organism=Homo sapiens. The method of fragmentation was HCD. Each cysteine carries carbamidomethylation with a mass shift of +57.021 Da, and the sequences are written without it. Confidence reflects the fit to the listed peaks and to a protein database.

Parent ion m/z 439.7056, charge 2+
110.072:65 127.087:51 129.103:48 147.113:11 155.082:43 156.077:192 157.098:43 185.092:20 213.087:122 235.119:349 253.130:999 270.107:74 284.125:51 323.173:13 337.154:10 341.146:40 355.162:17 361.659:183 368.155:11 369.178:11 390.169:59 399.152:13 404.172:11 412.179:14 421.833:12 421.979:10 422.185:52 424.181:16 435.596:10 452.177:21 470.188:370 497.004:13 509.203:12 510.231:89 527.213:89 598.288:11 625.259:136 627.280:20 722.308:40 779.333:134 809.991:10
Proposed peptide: VGPDAADPH (secure)
Precursor mass error: +4.2 ppm
Share of listed intensity explained: 90%
Backbone bonds with an ion: 7 of 8
Protein: Synaptotagmin-3 (SYT3, Q9BQG1)
Protein positions: 537-545
Taxon: Homo sapiens
Fragment annotation: 110.072 imm H, 127.087 internal-GP-28, 129.103 a2, 155.082 internal-GP, 156.077 y1, 157.098 b2, 185.092 internal-PD-28, 213.087 internal-PD, 235.119 y2-18, 253.130 y2, 270.107 internal-GPD, 284.125 internal-PDA, 341.146 internal-GPDA, 355.162 internal-PDAA, 361.659 y7^2, 368.155 y3, 369.178 b4, 390.169 y8^2, 470.188 internal-PDAAD, 510.231 y5, 625.259 y6, 722.308 y7, 779.333 y8